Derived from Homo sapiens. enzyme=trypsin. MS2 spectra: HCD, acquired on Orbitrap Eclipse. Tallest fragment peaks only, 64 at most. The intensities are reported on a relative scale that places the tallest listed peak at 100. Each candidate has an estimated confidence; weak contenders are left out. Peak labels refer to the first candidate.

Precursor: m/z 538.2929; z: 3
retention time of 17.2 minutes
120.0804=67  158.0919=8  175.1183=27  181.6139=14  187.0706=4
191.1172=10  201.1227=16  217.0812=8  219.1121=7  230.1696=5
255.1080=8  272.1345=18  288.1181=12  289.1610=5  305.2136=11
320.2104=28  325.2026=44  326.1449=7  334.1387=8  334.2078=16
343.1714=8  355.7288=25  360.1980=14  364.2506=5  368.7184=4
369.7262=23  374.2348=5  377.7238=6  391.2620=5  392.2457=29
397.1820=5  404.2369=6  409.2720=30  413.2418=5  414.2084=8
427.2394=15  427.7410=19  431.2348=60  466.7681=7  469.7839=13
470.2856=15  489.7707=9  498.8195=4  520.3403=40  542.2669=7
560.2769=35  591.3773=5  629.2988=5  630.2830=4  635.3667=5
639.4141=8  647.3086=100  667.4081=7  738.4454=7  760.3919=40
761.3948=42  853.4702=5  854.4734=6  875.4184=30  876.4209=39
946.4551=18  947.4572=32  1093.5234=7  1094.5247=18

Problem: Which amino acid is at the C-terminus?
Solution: R, that is, arginine.

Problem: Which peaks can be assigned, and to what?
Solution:
175.12 → y1
289.16 → y2
360.20 → y3
431.23 → y4
560.28 → y5
647.31 → y6
760.39 → y7
875.42 → y8
946.46 → y9
1093.52 → y10
520.34 → b2
667.41 → b3
334.21 → b3^2+
738.45 → b4
369.73 → b4^2+
853.47 → b5
427.24 → b5^2+
158.09 → y1-17
272.13 → y2-17
343.17 → y3-17
414.21 → y4-17
542.27 → y5-18
629.30 → y6-18
630.28 → y6-17
325.20 → b3-18^2+
639.41 → a3
187.07 → AD internal
191.12 → FA-28 internal
201.12 → LS internal
217.08 → SE internal
219.11 → FA internal
288.12 → SEA internal
334.14 → FAD internal
120.08 → immonium F
305.21 → tag ion
854.47 → b5 isotope

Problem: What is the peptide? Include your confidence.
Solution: SK(tmtpro)FADLSEAANR, secure

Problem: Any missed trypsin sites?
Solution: The missed-cleavage count is 1, with no cut after K2.

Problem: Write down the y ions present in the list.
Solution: y1, y2, y3, y4, y5, y6, y7, y8, y9 and y10.

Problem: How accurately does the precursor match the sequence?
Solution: We calculate m/z 538.2920, so the error is +1.7 ppm.

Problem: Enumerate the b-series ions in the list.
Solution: b2, b3, b4 and b5.